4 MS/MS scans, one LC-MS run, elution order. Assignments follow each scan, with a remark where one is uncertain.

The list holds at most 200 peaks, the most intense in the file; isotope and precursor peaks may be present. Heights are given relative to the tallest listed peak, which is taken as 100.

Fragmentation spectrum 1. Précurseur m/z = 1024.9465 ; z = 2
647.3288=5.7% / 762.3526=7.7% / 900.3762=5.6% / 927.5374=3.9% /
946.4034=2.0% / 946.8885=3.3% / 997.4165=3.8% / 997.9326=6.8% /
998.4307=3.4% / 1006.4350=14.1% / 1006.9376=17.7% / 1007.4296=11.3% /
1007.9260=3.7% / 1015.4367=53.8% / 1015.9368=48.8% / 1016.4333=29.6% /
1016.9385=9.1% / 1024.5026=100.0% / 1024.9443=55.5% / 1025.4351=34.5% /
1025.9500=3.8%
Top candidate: ASPSGNDRDDRDDAAC[Carbamidomethyl]LGR with an M+1 precursor
Conf.: 0.60
Alternative assignments: something unlisted, probability 0.40
Ion assignments:
647.3288 → y6
762.3526 → y7
900.3762 → b9
997.4165 → b10-H2O
1015.4367 → prec-H2O^2
1015.9368 → prec-H2O^2 iso1
1016.4333 → prec-H2O^2 iso2
1016.9385 → prec-H2O^2 iso3

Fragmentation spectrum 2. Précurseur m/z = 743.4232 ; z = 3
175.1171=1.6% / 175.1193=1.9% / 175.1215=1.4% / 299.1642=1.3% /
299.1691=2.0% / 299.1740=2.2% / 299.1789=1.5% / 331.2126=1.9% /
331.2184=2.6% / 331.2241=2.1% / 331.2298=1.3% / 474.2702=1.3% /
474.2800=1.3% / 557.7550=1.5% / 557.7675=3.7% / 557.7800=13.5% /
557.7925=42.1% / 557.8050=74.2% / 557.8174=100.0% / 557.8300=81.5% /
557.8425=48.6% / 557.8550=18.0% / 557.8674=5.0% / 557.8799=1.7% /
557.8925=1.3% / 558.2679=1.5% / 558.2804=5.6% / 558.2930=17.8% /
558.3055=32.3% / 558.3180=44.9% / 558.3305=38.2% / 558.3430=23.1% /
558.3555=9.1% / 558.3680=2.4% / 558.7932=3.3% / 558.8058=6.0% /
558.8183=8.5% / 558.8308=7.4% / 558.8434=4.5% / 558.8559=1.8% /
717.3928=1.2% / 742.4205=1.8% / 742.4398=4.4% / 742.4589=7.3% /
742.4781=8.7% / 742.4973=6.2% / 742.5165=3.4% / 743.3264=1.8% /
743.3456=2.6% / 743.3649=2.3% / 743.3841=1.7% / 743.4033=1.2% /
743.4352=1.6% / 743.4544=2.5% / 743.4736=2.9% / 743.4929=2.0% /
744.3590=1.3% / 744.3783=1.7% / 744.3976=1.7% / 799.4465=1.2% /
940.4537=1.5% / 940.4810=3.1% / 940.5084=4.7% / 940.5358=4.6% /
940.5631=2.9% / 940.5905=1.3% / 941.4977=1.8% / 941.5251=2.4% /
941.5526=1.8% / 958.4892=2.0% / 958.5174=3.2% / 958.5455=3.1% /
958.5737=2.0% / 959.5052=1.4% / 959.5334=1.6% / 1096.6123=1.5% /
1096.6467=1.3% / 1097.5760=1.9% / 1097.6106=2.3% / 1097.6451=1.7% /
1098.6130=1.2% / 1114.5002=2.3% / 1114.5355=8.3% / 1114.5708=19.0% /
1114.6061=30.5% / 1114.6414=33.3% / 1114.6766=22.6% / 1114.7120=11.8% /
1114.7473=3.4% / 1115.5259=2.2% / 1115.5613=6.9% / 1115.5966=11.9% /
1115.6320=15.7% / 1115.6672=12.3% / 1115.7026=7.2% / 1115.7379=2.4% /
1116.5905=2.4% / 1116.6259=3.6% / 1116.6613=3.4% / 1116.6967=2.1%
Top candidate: unassigned

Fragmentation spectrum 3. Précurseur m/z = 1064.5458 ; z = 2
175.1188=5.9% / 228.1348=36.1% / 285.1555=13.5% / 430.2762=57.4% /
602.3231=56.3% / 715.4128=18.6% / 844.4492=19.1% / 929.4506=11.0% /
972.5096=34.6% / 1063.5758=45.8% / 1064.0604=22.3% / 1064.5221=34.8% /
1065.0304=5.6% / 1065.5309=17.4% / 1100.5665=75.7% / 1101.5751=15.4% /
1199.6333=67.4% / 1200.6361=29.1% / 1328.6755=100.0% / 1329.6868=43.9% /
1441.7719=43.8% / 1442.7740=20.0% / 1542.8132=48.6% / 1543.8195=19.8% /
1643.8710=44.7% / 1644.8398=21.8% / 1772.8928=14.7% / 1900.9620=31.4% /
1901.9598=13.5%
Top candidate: VQGAETTLEVQQQ[Deamidated]LGDGVVR
Conf.: 0.95
Alternative assignments: none in contention
Mods: deamidation on Q13 | Precursor error: -1.8 ppm | Source protein: ATP synthase subunit beta (atpD, Q88BX4) | Organism: Pseudomonas putida
Ion assignments:
175.1188 → y1
228.1348 → b2
285.1555 → b3
430.2762 → y4
602.3231 → y6
715.4128 → y7
844.4492 → y8
929.4506 → b9
972.5096 → y9
1100.5665 → y10
1101.5751 → y10 iso1
1199.6333 → y11
1200.6361 → y11 iso1
1328.6755 → y12
1329.6868 → y12 iso1
1441.7719 → y13
1442.7740 → y13 iso1
1542.8132 → y14
1543.8195 → y14 iso1
1643.8710 → y15
1772.8928 → y16
1900.9620 → y18
1901.9598 → y18 iso1

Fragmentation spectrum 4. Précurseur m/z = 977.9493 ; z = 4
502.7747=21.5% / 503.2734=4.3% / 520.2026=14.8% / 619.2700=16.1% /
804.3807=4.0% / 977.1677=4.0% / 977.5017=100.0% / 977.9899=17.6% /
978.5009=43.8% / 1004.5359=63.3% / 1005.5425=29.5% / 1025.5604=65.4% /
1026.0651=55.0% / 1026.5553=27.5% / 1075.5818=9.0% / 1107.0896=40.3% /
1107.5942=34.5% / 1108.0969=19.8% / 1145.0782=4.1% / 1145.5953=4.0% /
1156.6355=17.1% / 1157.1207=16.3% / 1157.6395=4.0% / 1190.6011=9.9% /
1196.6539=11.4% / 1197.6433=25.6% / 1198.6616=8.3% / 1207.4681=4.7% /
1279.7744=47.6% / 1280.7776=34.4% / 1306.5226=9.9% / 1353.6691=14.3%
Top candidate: YHGYDNEQEGVM[Oxidation]DVVNGKADAFVYDAPYNVVAVDK with an M+1 precursor
Conf.: 0.45
Alternative assignments: YHGYDNEQEGVM[Oxidation]DVVN[Deamidated]GKADAFVYDAPYNVVAVDK, probability 0.10; something unlisted, probability 0.45
Ion assignments under the best match:
502.7747 → y9^2
503.2734 → y9^2 iso1
1004.5359 → y9
1005.5425 → y9 iso1
1075.5818 → y10
1190.6011 → y11
1353.6691 → y12

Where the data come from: Taxon: Pseudomonas putida KT2440. Experimental condition: strain: PaW85 (KT2440 isogenic); material: whole cells; genotype: truA deletion; medium: M9 glucose + casamino acids; time: mid-log phase. The peptides result from digestion with trypsin. Which instrument? LTQ Orbitrap XL.